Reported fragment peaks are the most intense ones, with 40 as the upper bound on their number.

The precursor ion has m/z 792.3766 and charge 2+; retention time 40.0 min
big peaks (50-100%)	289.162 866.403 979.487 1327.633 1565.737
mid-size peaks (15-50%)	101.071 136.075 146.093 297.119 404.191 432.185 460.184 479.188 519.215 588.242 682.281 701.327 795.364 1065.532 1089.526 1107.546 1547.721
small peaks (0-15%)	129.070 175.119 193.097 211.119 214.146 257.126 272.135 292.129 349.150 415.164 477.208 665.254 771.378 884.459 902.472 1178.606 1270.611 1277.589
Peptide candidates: {"QQGYQIAIYN[Deamidated]DNR": "99%"}
Modifications: deamidation on N10
Formula: C68H102N20O24
Monoisotopic mass: 1582.7376 Da
Mass error: +0.7 ppm
Neutral mass: 1582.739 Da
Residues the ladder does not order: none
Labelled peaks:
  101.071 a1
  136.075 imm(Y)
  175.119 y1
  257.126 b2
  272.135 y2-17
  289.162 y2
  292.129 int. YQ
  297.119 b3-17
  349.150 int. QGY
  404.191 y3
  460.184 b4-17
  477.208 b4
  519.215 y4
  588.242 b5-17
  665.254 y5-17
  682.281 y5
  701.327 b6-17
  771.378 b7-18
  795.364 y6
  866.403 y7
  884.459 b8-18
  902.472 b8
  979.487 y8
  1065.532 b9
  1089.526 y9-18
  1107.546 y9
  1270.611 y10
  1277.589 b11-18
  1327.633 y11

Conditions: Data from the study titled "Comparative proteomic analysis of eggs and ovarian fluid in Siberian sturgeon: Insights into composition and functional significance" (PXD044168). Sample species: Acipenser baerii. The proteins underwent trypsin digestion. Acquisition instrument: Orbitrap Exploris 480.